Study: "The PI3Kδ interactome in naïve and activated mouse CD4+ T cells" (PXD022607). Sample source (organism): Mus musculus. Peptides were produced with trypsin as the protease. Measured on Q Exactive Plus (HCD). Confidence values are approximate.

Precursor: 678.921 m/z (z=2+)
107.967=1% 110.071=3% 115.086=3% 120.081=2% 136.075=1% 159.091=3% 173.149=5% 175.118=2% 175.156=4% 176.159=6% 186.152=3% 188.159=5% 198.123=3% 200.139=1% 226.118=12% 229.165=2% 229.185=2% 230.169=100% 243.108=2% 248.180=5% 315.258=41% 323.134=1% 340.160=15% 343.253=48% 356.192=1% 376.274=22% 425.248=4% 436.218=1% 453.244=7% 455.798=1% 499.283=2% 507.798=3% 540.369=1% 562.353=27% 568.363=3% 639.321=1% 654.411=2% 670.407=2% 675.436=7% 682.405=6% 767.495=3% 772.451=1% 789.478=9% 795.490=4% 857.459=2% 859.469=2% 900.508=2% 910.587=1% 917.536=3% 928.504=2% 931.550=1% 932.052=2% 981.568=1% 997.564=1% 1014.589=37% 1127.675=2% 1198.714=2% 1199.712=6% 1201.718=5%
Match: [TMT6plex]-LPQNIWK[TMT6plex] [99%]
Modified residues: a TMT 6/10/11-plex tag on the N-terminus and a TMT 6/10/11-plex tag on K7
Calculated monoisotopic mass: 1355.8331 Da
Intensity explained: 83%
Backbone bonds with an ion: 6 of 6
From protein: Immunity-related GTPase family M protein 3 (Igtp, Q9DCE9)
Organism: Mus musculus
Observed mass: 1355.827 Da
Fragment assignments:
107.967=1% [n/a] 110.071=3% [n/a] 115.086=3% [n/a] 120.081=2% [n/a] 136.075=1% [n/a] 159.091=3% [imm(W)] 173.149=5% [n/a] 175.118=2% [n/a] 175.156=4% [n/a] 176.159=6% [n/a] 186.152=3% [n/a] 188.159=5% [n/a] 198.123=3% [int. PQ-CO] 200.139=1% [n/a] 226.118=12% [int. PQ] 229.165=2% [n/a] 229.185=2% [n/a] 230.169=100% [tag ion] 243.108=2% [int. QN] 248.180=5% [n/a] 315.258=41% [a1] 323.134=1% [n/a] 340.160=15% [int. PQN] 343.253=48% [b1] 356.192=1% [int. QNI] 376.274=22% [y1] 425.248=4% [n/a] 436.218=1% [n/a] 453.244=7% [int. PQNI] 455.798=1% [n/a] 499.283=2% [y6-NH3 2+] 507.798=3% [y6 2+] 540.369=1% [a3] 562.353=27% [y2] 568.363=3% [b3] 639.321=1% [int. PQNIW] 654.411=2% [a4] 670.407=2% [prec-NH3 2+] 675.436=7% [y3] 682.405=6% [b4] 767.495=3% [a5] 772.451=1% [y4-NH3] 789.478=9% [y4] 795.490=4% [b5] 857.459=2% [n/a] 859.469=2% [n/a] 900.508=2% [y5-NH3] 910.587=1% [n/a] 917.536=3% [y5] 928.504=2% [n/a] 931.550=1% [n/a] 932.052=2% [n/a] 981.568=1% [b6] 997.564=1% [y6-NH3] 1014.589=37% [y6] 1127.675=2% [n/a] 1198.714=2% [n/a] 1199.712=6% [n/a] 1201.718=5% [n/a]